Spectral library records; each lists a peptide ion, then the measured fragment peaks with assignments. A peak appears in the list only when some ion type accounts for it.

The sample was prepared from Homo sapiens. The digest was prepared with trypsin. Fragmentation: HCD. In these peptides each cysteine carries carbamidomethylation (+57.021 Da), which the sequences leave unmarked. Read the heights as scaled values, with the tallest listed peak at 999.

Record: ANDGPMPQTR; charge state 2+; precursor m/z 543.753
101.071	75	Imm-Q
112.087	63	Imm-R-NH3
158.092	108	a2
169.061	142	b2-NH3
175.119	577	y1
186.087	258	b2
226.118	45	int(PQ)
230.077	61	int(ND)
276.167	63	y2
284.087	85	b3-NH3
301.114	77	b3
341.109	55	b4-NH3
484.251	97	y4-NH3
501.277	999	y4
632.317	106	y5
729.371	450	y6
786.391	564	y7
883.408	44	y8-H2O
901.416	294	y8
Confidence: very high

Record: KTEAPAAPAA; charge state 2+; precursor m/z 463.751
102.055	36	Imm-E
141.102	236	int(AP-CO)
161.092	58	y2
169.097	441	int(AP)
230.148	15	b2
240.133	189	y3-H2O
258.144	724	y3
264.144	15	b5^2+
302.133	22	int(TEA)
311.171	36	y4-H2O
329.181	40	y4
335.181	40	b7^2+
369.176	18	int(EAPA)
383.707	27	b8^2+
412.218	27	b4-H2O
430.231	62	b4
497.271	20	y6
527.280	20	b5
570.326	16	a6
580.307	33	b6-H2O
598.318	182	b6
641.360	106	a7
651.345	103	b7-H2O
669.355	999	b7
837.446	41	b9
Confidence: very high